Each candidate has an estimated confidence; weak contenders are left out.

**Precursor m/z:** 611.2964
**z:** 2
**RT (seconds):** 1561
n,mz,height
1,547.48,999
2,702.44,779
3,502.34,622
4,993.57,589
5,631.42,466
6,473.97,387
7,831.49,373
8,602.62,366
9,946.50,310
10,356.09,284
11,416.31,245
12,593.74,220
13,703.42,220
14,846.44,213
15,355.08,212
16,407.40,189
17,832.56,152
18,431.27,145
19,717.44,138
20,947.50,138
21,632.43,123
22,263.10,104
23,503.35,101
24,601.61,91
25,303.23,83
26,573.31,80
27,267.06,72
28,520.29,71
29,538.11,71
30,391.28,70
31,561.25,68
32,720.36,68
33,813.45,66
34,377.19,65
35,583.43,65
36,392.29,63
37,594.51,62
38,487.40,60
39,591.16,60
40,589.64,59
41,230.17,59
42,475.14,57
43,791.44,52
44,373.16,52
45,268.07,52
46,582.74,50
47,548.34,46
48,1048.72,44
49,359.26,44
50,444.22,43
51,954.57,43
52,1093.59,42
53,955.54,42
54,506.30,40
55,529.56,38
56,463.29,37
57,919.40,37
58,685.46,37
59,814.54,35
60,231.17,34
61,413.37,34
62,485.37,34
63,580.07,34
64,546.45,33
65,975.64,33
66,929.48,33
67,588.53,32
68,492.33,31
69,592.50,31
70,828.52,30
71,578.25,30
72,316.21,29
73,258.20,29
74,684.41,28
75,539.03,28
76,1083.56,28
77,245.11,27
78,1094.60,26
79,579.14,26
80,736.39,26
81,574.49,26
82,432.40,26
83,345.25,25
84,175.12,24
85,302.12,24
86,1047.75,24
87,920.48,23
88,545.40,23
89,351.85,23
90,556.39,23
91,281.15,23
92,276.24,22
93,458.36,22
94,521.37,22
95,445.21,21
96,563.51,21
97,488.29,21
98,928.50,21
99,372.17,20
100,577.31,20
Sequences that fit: {"GAFDEAEAQKR": "confident"}
Modifications: none
Formula: C51H80N16O19
Precursor error: -0.3 ppm
Explained intensity: 62%
Bonds covered: 9 of 10
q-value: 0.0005
Order taken from the database: G1-A2
Identified fragments:
- y1, 175.12
- b3-H2O, 258.20
- b3, 276.24
- y2, 303.23
- b4-H2O, 373.16
- b4, 391.28
- y7-H2O^2+, 407.40
- y7^2+, 416.31
- y3, 431.27
- y3 isotope, 432.40
- y8^2+, 473.97
- y4-NH3, 485.37
- y4, 502.34
- y4 isotope, 503.35
- b5, 520.29
- b5 isotope, 521.37
- y9^2+, 547.48
- b6-H2O, 573.31
- b6-H2O isotope, 574.49
- precursor-H2O^2+, 602.62
- y5, 631.42
- y5 isotope, 632.43
- y6-H2O, 684.41
- y6, 702.44
- y6 isotope, 703.42
- b7, 720.36
- b8, 791.44
- y7-H2O, 813.45
- y7, 831.49
- y7 isotope, 832.56
- b9, 919.40
- b9 isotope, 920.48
- y8-H2O, 928.50
- y8-NH3, 929.48
- y8, 946.50
- y8 isotope, 947.50
- y9, 1093.59
- y9 isotope, 1094.60

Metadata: Digestion of the proteins employed trypsin. Mass spectrometer LTQ Orbitrap Velos, fragmentation CID. The fragment scans are low resolution (about ±0.5 m/z).